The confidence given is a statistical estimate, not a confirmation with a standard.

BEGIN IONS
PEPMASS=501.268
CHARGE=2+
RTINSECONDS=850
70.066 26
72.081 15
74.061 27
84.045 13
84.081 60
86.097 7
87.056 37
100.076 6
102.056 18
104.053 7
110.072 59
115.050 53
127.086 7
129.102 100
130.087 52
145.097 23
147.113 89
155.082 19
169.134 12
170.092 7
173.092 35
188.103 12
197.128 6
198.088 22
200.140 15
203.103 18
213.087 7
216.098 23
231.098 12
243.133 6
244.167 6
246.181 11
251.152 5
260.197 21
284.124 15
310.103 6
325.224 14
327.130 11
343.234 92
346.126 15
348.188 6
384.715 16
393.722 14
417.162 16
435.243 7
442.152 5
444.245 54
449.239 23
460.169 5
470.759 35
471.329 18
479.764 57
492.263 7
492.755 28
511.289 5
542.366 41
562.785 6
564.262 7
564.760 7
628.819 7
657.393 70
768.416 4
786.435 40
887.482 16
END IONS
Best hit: (+43.01)-ATEDAKPVK, probability 99%
Modified residues: carbamylation on the N-terminus
Molecular formula: C42H72N12O16
Matched intensity: 74%
Bond coverage: 8 of 8
Source protein: STAGA complex 65 subunit gamma (SUPT7L, O94864)
Species: Homo sapiens
Order not fixed by the main ion series: none
Ions assigned:
  70.066 immonium P
  72.081 immonium V
  74.061 immonium T
  84.045 immonium E-H2O
  84.081 immonium K-NH3
  87.056 a1
  102.056 immonium E
  115.050 b1
  129.102 y1-H2O
  130.087 y1-NH3
  147.113 y1
  169.134 int PV-CO
  188.103 a2
  197.128 int PV
  198.088 b2-H2O
  200.140 int AK
  203.103 int TE-CO
  213.087 int TE-H2O
  216.098 b2
  231.098 int TE
  246.181 y2
  325.224 y3-H2O
  327.130 b3-H2O
  343.234 y3
  346.126 int TED
  384.715 y7-H2O²⁺
  393.722 y7²⁺
  417.162 int TEDA
  435.243 y8-H2O²⁺
  442.152 b4-H2O
  444.245 y8²⁺
  460.169 b4
  471.329 y4
  492.263 p-H2O²⁺
  492.755 p-NH3²⁺
  542.366 y5
  657.393 y6
  786.435 y7
  887.482 y8

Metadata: The sample was sourced from Homo sapiens. Sample details: strain: U2OS; treatment: hydroxyurea; time: 24 h; extract: His10-SUMO-2 conjugate purification (denaturing). Proteolysis: trypsin. Ions fragmented via HCD.